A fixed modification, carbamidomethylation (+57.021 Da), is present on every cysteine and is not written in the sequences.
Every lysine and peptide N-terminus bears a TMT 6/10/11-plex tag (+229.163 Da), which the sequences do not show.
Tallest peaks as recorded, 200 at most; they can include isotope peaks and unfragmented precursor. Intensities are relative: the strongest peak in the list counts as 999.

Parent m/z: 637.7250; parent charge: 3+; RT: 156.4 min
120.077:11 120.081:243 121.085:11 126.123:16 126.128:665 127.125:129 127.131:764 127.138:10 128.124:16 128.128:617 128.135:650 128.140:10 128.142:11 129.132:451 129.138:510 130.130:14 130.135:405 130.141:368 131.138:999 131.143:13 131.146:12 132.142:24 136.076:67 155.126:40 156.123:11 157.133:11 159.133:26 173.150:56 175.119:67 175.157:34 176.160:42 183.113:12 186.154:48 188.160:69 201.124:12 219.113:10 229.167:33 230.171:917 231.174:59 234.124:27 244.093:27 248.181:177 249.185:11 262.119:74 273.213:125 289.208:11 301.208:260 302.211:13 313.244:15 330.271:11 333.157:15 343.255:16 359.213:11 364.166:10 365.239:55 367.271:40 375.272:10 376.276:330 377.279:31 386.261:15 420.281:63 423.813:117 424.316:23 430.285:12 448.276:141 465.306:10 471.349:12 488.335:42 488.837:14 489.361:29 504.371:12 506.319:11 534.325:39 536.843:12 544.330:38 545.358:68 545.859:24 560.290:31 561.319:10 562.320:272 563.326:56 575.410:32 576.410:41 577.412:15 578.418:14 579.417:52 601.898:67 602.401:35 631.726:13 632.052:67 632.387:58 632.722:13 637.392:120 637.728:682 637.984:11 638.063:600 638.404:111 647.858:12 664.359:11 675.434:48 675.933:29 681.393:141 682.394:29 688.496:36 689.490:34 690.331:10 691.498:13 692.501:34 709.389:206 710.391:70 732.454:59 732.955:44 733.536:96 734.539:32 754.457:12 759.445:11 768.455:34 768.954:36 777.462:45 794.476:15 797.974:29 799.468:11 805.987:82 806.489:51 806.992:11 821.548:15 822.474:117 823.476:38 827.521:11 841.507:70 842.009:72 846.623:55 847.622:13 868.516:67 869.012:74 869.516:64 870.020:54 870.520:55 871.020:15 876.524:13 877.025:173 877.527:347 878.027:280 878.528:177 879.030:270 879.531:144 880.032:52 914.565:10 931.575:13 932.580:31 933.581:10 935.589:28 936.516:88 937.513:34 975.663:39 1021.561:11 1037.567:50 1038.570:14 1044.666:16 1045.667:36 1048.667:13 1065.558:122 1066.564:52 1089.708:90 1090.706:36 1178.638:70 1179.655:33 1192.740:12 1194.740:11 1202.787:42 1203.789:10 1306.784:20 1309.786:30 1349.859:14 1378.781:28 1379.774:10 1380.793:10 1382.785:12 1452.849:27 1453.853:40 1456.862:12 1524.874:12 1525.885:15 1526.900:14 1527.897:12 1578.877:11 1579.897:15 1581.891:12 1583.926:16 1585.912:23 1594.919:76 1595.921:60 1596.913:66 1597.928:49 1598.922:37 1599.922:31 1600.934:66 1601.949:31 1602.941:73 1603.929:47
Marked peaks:
376.276  y1 +K
733.536  y2 +K
367.271  y2 2+
846.623  y3 +I
423.813  y3 2+
975.663  y4 +E
488.335  y4 2+
1089.708  y5 +N
545.358  y5 2+
1202.787  y6 +L
601.898  y6 2+
1349.859  y7 +F
675.434  y7 2+
732.454  y8 2+ +N
805.987  y9 2+ +F
301.208  b1 +A
448.276  b2 +F
562.320  b3 +N
709.389  b4 +F
822.474  b5 +L
936.516  b6 +N
1065.558  b7 +E
1178.638  b8 +I
768.455  b9 2+ +K
536.843  y5-NH3 2+
759.445  b9-H2O 2+
273.213  a1
420.281  a2
534.325  a3
681.393  a4
794.476  a5
1037.567  a7
631.726  prec-H2O 3+
632.052  prec-NH3 3+
637.728  prec 3+
234.124  internal FN-CO
244.093  internal NE
262.119  internal FN
471.349  internal IK
120.081  immonium F
230.171  tag ion
126.123  reporter
126.128  reporter
127.125  reporter
127.131  reporter
127.138  reporter
128.124  reporter
128.128  reporter
128.135  reporter
128.140  reporter
128.142  reporter
129.132  reporter
129.138  reporter
130.130  reporter
130.135  reporter
130.141  reporter
131.138  reporter
131.143  reporter
131.146  reporter
121.085  immonium F iso1
132.142  reporter iso1
231.174  tag ion iso1
302.211  b1 iso1
377.279  y1 iso1
424.316  y3 2+ iso1
488.837  y4 2+ iso1
545.859  y5 2+ iso1
563.326  b3 iso1
602.401  y6 2+ iso1
632.387  prec-NH3 3+ iso1
632.722  prec-NH3 3+ iso2
638.063  prec 3+ iso1
675.933  y7 2+ iso1
682.394  a4 iso1
710.391  b4 iso1
732.955  y8 2+ iso1
734.539  y2 iso1
768.954  b9 2+ iso1
806.489  y9 2+ iso1
806.992  y9 2+ iso2
823.476  b5 iso1
847.622  y3 iso1
937.513  b6 iso1
1038.570  a7 iso1
1066.564  b7 iso1
1090.706  y5 iso1
1203.789  y6 iso1
Top candidate: AFNFLNEIKK - 0.99
Modified residues: only the fixed ones
Calculated monoisotopic mass: 1910.1598 Da
Intensity explained: 72%
Backbone bonds with an ion: 9 of 9
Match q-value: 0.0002
Protein: Vesicle-associated membrane protein 7 (VAMP7, P51809)
Position in protein: 75-84
Species: Homo sapiens
Order not shown by the fragments: none

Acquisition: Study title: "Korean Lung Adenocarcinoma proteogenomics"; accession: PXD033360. The sample analysed here came from Homo sapiens. Sample details: material: lung tissue; clinical group: never-smoker lung adenocarcinoma without EGFR or ALK alteration; extract: tryptic peptides, high-pH reversed-phase fraction, global proteome; fraction: 4. Protease for the digest: trypsin. Which instrument and fragmentation? Q Exactive and HCD.